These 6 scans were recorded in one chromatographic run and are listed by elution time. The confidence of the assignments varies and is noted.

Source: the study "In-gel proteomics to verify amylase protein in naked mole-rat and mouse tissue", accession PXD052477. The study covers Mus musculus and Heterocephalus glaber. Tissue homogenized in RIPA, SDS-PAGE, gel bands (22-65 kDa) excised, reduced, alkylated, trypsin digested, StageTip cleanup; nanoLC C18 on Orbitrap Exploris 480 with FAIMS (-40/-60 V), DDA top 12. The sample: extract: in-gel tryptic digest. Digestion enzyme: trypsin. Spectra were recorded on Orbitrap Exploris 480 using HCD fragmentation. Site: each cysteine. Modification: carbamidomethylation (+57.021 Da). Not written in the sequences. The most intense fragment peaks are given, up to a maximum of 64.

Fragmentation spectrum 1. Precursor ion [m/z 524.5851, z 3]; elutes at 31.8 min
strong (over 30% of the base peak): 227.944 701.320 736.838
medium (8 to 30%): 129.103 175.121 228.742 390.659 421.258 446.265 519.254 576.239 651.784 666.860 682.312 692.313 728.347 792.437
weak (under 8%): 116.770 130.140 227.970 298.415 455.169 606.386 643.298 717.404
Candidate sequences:
1. VAVEEVDEGGKFVR + a calcium ion in place of two protons (+37.947 Da) (site open) (confidence 0.40)
Labelled peaks:
175.121 → y1
421.258 → y3
792.437 → y7
651.784 → y11^2
701.320 → y12^2
736.838 → y13^2
576.239 → b11^2
692.313 → y12-18^2

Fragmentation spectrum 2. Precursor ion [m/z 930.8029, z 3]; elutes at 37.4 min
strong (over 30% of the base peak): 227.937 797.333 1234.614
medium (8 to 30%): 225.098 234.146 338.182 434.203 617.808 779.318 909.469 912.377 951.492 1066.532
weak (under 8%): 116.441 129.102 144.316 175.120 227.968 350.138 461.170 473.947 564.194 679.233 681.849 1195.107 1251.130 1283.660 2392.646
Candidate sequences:
1. SHIEKTLM[+15.9949]LNEDKPADDYSAVLQR with an M+1 precursor (confidence 0.90)
Molecular formula: C119H193N33O42S
Intensity explained: 24%
Cleavages seen: 7 of 23
Order not fixed by the main ion series: S1-H2, E4-D12, P14-A15, D17-Q23
Labelled peaks:
175.120 → y1
951.492 → y8
1066.532 → y9
1234.614 → y11
617.808 → y11^2
681.849 → y12^2
225.098 → b2
338.182 → b3

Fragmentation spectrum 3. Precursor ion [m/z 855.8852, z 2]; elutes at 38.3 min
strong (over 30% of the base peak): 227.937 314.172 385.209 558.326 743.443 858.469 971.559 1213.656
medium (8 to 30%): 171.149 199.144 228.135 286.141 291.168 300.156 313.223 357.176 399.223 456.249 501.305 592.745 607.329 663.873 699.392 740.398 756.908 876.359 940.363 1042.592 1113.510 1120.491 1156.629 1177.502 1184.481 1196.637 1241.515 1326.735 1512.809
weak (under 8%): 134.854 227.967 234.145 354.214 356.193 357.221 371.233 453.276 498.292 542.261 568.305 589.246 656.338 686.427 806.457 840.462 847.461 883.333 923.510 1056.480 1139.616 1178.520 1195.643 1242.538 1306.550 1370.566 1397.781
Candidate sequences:
1. IGGIEGPFGGGM[+31.9898]ENMGR (confidence 0.20)
2. IGGIEGPFGGGMENM[+31.9898]GR (confidence 0.15)
The peaks do not settle the modification site.
Labelled peaks, taking the likeliest candidate:
883.333 → y8
940.363 → y9
1184.481 → y11
592.745 → y11^2
1241.515 → y12
1370.566 → y13
228.135 → b3
589.246 → y5-17

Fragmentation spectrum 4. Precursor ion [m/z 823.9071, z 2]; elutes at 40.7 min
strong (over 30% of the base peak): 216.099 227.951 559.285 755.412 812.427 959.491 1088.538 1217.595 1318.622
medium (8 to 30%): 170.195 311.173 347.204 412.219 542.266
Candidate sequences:
1. NTLTQ[+0.9840]EFGPVPDTAR (confidence 0.99)
Molecular formula: C71H111N19O26
Intensity explained: 82%
Cleavages seen: 8 of 14
Order not fixed by the main ion series: N1-T2, Q5-E6, P9-V10, P11-D12, T13-R15
Labelled peaks:
347.204 → y3
559.285 → y5
755.412 → y7
812.427 → y8
959.491 → y9
1217.595 → y11
1318.622 → y12
216.099 → b2
1088.538 → b10
542.266 → y5-17
311.173 → b3-18
412.219 → b4-18

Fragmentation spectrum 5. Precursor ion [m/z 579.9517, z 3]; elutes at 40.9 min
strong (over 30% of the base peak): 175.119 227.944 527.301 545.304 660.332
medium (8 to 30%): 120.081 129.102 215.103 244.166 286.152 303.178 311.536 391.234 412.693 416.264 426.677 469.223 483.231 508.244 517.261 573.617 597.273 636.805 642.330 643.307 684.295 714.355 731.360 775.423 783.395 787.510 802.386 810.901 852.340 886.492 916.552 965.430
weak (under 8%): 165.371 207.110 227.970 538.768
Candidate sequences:
1. VDVERDNLIDELQR + an aluminium ion in place of three protons (+23.958 Da) (site open) (confidence 0.90)
Labelled peaks:
175.119 → y1
303.178 → y2
416.264 → y3
545.304 → y4
660.332 → y5
886.492 → y7
215.103 → b2
852.340 → b7
426.677 → b7^2
965.430 → b8
597.273 → b10^2
286.152 → y2-17
643.307 → y5-17

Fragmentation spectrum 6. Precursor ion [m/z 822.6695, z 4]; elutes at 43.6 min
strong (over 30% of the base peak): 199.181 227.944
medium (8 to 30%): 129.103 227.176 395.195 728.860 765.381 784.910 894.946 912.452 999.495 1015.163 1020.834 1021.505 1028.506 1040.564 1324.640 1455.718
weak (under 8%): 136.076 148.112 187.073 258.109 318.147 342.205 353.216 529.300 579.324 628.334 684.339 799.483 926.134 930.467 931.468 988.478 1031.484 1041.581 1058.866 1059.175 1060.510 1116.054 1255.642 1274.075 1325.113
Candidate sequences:
1. IIDAVKTGIEQGSDAGYLAESQKFGELAM[+15.9949]TK with an M+1 precursor (confidence 0.85)
Molecular formula: C143H232N36O50S
Intensity explained: 48%
Cleavages seen: 13 of 30
Order not fixed by the main ion series: A4-G12, S13-D14, G16-Y17, A19-E20, S21-Q22, G25-E26, L27-A28, M29-K31
Labelled peaks:
395.195 → y3
579.324 → y5
765.381 → y7
912.452 → y8
1040.564 → y9
1255.642 → y11
1455.718 → y13
784.910 → y14^2
894.946 → y16^2
930.467 → y17^2
1031.484 → y19^2
1020.834 → y29^3
227.176 → b2
342.205 → b3
129.103 → y1-18
684.339 → y12-17^2
999.495 → y19-64^2
199.181 → a2
187.073 → int. DA
258.109 → int. EQ
136.076 → imm(Y)